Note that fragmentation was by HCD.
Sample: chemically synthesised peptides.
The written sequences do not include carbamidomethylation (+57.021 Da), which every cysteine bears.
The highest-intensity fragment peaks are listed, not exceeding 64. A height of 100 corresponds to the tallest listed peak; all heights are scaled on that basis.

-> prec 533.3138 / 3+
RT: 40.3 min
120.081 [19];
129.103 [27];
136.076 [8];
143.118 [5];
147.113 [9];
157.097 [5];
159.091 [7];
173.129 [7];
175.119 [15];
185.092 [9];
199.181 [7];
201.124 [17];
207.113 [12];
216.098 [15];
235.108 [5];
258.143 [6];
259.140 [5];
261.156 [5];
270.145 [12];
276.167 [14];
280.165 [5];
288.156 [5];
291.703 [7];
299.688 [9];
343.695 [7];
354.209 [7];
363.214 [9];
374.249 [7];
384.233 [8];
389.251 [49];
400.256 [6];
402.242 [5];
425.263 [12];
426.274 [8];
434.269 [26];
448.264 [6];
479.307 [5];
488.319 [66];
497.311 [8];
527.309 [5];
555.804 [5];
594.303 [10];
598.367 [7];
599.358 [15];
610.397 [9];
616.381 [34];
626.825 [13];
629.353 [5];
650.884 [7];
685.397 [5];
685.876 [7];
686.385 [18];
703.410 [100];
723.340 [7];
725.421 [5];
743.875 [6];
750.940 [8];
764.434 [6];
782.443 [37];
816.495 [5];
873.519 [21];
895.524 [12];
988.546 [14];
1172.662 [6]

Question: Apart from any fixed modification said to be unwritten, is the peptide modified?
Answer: Negative.

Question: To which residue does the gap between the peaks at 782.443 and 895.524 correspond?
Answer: Observed 113.081, residue mass 113.084, matched to leucine or isoleucine (L/I).

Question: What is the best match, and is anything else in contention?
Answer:
#1 PSIKALDGISQVLTR - 99%

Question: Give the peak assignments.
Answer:
- 175.119: y1
- 276.167: y2
- 389.251: y3
- 488.319: y4
- 616.381: y5
- 703.410: y6
- 816.495: y7
- 873.519: y8
- 988.546: y9
- 1172.662: y11
- 650.884: y12^2+
- 750.940: y14^2+
- 185.092: b2
- 426.274: b4
- 497.311: b5
- 610.397: b6
- 725.421: b7
- 363.214: b7^2+
- 782.443: b8
- 895.524: b9
- 448.264: b9^2+
- 555.804: b11^2+
- 259.140: y2-17
- 598.367: y5-18
- 599.358: y5-17
- 299.688: y5-18^2+
- 685.397: y6-18
- 686.385: y6-17
- 343.695: y6-17^2+
- 280.165: b3-18
- 354.209: b7-18^2+
- 764.434: b8-18
- 157.097: a2
- 527.309: precursor-18^3+
- 173.129: internal SI-28
- 201.124: internal SI
- 216.098: internal SQ
- 258.143: internal GIS
- 400.256: internal SIKA

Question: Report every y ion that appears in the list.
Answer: y1, y2, y3, y4, y5, y6, y7, y8, y9, y11, y12 and y14.

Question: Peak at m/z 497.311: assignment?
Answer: The ion at m/z 497.311 is b5, corresponding to the first 5 residues (PSIKA), charge 1+.

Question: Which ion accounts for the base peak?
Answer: Ion y6 is the peak at m/z 703.410: the last 6 residues (SQVLTR), charge 1+.

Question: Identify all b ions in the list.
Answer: b2, b4, b5, b6, b7, b8, b9 and b11.